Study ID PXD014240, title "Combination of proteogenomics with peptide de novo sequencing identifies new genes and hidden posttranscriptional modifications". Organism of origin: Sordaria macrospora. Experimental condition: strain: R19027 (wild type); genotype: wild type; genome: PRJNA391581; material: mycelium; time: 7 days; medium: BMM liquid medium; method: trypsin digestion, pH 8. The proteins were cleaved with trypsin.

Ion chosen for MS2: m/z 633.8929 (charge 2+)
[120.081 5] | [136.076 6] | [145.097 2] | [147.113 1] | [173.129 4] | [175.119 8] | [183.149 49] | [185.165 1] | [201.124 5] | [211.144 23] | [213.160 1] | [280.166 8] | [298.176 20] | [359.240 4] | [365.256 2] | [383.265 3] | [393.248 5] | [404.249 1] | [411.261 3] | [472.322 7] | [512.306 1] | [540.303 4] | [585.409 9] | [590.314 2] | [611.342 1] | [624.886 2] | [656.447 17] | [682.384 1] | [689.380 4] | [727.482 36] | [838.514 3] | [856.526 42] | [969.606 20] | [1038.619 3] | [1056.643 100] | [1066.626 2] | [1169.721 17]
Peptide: PLSLEAALIAIR
Assignment confidence: firm, 99%
Other possibilities: none close
Modified residues: none; Molecular formula: C58H103N15O16; Precursor error: +0.4 ppm; Explained intensity: 93%; Source protein: UBC core domain-containing protein (SMACR_03355, A0A8S8ZEU0); Position in protein: 201-212; Species: Sordaria macrospora; Precursor neutral mass: 1265.771 Da; Order not shown by the fragments: A10-I11
Ions assigned: 1056.643 -> y_10; 183.149 -> a_2; 856.526 -> y_8; 727.482 -> y_7; 211.144 -> b_2; 298.176 -> b_3; 969.606 -> y_9; 656.447 -> y_6; 1169.721 -> y_11; 585.409 -> y_5; 280.166 -> b_3-H2O; 175.119 -> y_1; 472.322 -> y_4; 201.124 -> int(LS); 393.248 -> b_4-H2O; 173.129 -> int(LS-CO); 540.303 -> b_5; 359.240 -> y_3; 383.265 -> a_4; 411.261 -> b_4; 838.514 -> y_8-H2O; 624.886 -> p-H2O^2+; 512.306 -> a_5; 682.384 -> b_7; 611.342 -> b_6